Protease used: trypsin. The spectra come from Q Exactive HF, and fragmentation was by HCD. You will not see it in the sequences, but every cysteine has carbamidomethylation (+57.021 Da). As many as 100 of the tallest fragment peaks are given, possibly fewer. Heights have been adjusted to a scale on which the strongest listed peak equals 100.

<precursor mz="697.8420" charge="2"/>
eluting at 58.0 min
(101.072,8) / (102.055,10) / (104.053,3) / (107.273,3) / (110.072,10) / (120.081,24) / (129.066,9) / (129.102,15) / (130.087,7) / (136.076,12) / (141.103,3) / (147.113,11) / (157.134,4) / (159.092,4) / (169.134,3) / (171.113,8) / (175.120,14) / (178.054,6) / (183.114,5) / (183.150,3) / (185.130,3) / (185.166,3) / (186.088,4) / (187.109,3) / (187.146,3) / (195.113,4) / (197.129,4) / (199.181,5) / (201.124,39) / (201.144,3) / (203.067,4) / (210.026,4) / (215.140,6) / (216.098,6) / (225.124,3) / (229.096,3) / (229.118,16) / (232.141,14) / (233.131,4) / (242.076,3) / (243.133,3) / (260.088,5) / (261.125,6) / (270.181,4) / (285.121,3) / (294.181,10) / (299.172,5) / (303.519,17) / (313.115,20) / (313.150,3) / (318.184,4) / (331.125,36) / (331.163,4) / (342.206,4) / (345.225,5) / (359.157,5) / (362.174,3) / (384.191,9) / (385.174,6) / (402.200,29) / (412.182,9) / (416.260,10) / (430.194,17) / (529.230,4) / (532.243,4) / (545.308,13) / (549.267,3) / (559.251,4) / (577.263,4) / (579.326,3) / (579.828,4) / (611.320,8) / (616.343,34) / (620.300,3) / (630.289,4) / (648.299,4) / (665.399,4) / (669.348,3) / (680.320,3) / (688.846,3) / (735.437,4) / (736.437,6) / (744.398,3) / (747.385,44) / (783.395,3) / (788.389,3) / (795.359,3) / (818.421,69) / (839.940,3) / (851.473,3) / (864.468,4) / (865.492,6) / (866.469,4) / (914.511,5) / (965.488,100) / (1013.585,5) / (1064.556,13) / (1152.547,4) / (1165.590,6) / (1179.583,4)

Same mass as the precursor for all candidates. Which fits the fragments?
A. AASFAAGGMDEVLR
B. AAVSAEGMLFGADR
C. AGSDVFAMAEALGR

AGSDVFAMAEALGR, labeled C. A count of matched b and y ions gives 2 for A, 2 for B and 17 for C.

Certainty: 99%
Peak assignments:
a2: 101.072
E immonium: 102.055
M immonium: 104.053
F immonium: 120.081
b2: 129.066
int AL-CO: 157.134
int LG: 171.113
y1: 175.120
int AL: 185.130
int SD: 203.067
b3: 216.098
y2: 232.141
int GSD-H2O: 242.076
int GSD: 260.088
b4-H2O: 313.115
int VFA: 318.184
b4: 331.125
y3: 345.225
int GSDV: 359.157
int DVF: 362.174
a5: 402.200
b5-H2O: 412.182
y4: 416.260
b5: 430.194
y5: 545.308
a6: 549.267
b6-H2O: 559.251
b6: 577.263
y6: 616.343
a7: 620.300
b7-H2O: 630.289
b7: 648.299
y7: 747.385
y8: 818.421
y9: 965.488
y10: 1064.556
y11: 1179.583